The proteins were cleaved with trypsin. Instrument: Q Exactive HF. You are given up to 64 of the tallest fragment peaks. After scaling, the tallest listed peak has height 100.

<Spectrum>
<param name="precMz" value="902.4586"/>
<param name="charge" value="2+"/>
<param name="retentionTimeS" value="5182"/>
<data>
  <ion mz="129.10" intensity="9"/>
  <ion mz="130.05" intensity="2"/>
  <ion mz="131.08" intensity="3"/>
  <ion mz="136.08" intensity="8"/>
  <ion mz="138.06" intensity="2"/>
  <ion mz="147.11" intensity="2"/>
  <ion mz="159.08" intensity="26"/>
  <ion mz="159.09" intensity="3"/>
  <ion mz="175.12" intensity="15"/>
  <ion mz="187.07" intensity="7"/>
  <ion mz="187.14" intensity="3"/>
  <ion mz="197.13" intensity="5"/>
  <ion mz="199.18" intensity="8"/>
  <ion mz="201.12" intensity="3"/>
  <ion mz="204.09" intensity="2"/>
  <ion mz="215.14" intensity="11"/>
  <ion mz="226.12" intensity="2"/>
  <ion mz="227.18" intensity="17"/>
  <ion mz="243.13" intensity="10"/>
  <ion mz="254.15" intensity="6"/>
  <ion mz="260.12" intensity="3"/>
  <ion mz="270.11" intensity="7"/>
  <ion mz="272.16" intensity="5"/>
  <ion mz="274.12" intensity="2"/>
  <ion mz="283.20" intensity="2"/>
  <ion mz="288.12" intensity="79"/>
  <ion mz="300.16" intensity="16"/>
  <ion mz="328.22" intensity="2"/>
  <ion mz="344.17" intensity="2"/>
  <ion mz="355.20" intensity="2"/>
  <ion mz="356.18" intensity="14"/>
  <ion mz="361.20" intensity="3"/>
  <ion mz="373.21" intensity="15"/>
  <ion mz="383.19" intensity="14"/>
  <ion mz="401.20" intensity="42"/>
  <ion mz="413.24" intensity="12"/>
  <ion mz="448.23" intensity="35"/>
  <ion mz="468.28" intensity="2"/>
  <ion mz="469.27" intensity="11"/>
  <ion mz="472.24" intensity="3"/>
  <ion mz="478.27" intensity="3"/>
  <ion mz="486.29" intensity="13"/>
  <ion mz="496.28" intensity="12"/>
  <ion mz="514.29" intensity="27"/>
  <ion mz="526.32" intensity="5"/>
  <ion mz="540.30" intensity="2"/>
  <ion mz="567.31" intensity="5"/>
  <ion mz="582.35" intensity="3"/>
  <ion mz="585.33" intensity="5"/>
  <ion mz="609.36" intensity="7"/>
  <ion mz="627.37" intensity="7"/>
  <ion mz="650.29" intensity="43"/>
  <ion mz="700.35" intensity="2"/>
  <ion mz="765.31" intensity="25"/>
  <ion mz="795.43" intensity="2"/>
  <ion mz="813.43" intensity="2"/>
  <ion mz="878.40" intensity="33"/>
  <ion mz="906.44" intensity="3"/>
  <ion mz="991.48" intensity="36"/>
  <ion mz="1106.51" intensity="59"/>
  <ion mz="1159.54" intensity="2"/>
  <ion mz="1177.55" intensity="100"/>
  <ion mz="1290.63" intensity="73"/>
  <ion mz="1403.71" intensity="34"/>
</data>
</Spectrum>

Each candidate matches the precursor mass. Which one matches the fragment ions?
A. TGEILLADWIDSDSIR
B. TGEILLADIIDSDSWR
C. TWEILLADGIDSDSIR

TGEILLADIIDSDSWR (B). Matches among the b and y ions: 12 for A, 17 for B and 1 for C.

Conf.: 99%
Peak identities:
m/z 131.08: a2
m/z 159.08: b2
m/z 159.09: immonium W
m/z 175.12: y1
m/z 187.07: int(GE)
m/z 199.18: int(IL-CO)
m/z 215.14: int(EI-CO)
m/z 227.18: int(IL)
m/z 243.13: int(EI)
m/z 260.12: a3
m/z 270.11: b3-H2O
m/z 274.12: int(SW)
m/z 288.12: b3
m/z 300.16: int(GEI)
m/z 344.17: y2-NH3
m/z 361.20: y2
m/z 373.21: a4
m/z 383.19: b4-H2O
m/z 401.20: b4
m/z 413.24: int(GEIL)
m/z 448.23: y3
m/z 486.29: a5
m/z 496.28: b5-H2O
m/z 514.29: b5
m/z 609.36: b6-H2O
m/z 627.37: b6
m/z 650.29: y5
m/z 765.31: y6
m/z 795.43: b8-H2O
m/z 813.43: b8
m/z 878.40: y7
m/z 991.48: y8
m/z 1106.51: y9
m/z 1159.54: y10-H2O
m/z 1177.55: y10
m/z 1290.63: y11
m/z 1403.71: y12